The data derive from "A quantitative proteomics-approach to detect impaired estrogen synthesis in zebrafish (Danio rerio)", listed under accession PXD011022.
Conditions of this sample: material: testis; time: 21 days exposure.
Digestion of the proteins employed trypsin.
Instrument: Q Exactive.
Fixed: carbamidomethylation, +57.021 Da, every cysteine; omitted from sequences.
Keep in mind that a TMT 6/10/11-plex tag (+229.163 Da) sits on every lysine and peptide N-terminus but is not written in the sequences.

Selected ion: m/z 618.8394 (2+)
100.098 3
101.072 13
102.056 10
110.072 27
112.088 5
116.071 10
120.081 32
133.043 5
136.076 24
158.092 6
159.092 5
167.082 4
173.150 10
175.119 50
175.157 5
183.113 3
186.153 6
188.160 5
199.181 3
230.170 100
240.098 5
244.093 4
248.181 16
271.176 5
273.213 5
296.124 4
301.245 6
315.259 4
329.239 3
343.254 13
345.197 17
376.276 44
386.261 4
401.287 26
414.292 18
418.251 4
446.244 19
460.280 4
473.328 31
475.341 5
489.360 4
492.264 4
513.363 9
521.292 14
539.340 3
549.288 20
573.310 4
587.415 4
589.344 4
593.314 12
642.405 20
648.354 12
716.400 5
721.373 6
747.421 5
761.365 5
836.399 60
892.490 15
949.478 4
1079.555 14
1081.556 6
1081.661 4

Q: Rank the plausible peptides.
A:
1. DTFQDLIR [99%]

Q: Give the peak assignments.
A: cleaved tag 230.170, b5 836.399, y1 175.119, imm(F) 120.081, y3 401.287, b2 446.244, b1 345.197, y7 892.490, imm(Q) 101.072, b3 593.314, b4 721.373, y1-NH3 158.092, imm(R-NH3) 112.088, y2-NH3 271.176, a2 418.251, b6 949.478

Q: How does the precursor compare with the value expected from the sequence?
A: m/z calculated: 618.8429. Resulting error: -5.7 ppm.

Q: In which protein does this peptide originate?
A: Cullin-9 isoform X1 (cul9, A0AC58H3W0), residues 1033 to 1040.

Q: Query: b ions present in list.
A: b1, b2, b3, b4, b5 and b6.